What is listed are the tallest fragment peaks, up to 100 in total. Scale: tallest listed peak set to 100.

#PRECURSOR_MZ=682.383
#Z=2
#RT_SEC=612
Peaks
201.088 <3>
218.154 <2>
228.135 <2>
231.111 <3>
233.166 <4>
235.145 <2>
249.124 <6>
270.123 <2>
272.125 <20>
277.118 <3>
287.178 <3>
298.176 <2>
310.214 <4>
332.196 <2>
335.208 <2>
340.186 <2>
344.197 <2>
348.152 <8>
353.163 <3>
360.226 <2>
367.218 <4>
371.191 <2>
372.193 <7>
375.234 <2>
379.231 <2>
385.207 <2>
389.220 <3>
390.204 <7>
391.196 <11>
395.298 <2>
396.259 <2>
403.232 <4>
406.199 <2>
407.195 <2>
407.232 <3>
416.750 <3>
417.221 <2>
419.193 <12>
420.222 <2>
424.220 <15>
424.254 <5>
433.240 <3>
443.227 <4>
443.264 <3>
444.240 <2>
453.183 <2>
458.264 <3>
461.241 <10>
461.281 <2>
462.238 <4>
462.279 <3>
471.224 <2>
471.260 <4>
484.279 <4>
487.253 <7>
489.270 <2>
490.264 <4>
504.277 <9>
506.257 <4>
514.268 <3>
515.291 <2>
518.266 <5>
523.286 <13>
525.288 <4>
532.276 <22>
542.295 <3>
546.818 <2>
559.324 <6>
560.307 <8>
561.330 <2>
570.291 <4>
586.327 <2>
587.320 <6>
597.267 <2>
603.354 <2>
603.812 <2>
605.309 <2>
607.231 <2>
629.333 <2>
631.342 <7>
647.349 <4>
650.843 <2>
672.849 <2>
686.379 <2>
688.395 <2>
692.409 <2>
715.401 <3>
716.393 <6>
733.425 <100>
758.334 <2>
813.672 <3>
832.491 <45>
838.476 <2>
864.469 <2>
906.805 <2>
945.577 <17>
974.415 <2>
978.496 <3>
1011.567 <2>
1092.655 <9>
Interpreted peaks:
424.22: y3 +NYK
523.29: y4 +V
733.43: y6 +PL
367.22: y6(2+)
832.49: y7 +V
416.75: y7(2+)
945.58: y8 +L
1092.66: y9 +F
272.13: b3 +AAE
419.19: b4 +F
532.28: b5 +L
631.34: b6 +V
407.20: y3-NH3
506.26: y4-NH3
716.39: y6-NH3
514.27: b5-H2O
391.20: a4
603.35: a6
201.09: AE internal
249.12: EF-CO internal
277.12: EF internal
310.21: LVP internal
348.15: AEF internal
360.23: FLV internal
372.19: EFL-H2O internal
390.20: EFL internal
424.25: PLVN internal
461.24: AEFL internal
489.27: EFLV internal
490.26: LVNY internal
587.32: PLVNY internal
Suggested sequence: AAEFLVPLVNYK (confidence 0.99)
PTMs: none
Calculated mass: 1362.7547 Da
Intensity explained: 65%
Cleavages seen: 6 of 11
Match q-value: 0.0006
Taxon: Acetivibrio thermocellus
Neutral mass: 1362.751 Da
Order not shown by the fragments: A1-E3, P7-L8, N10-K12

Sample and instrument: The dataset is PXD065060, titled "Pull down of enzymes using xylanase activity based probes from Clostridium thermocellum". The specimen is from Acetivibrio thermocellus DSM 2360. Experimental condition: strain: DSM 2360; material: secretome; medium: MTC medium with cellobiose. Proteolytic enzyme: trypsin. Spectra were acquired on timsTOF HT.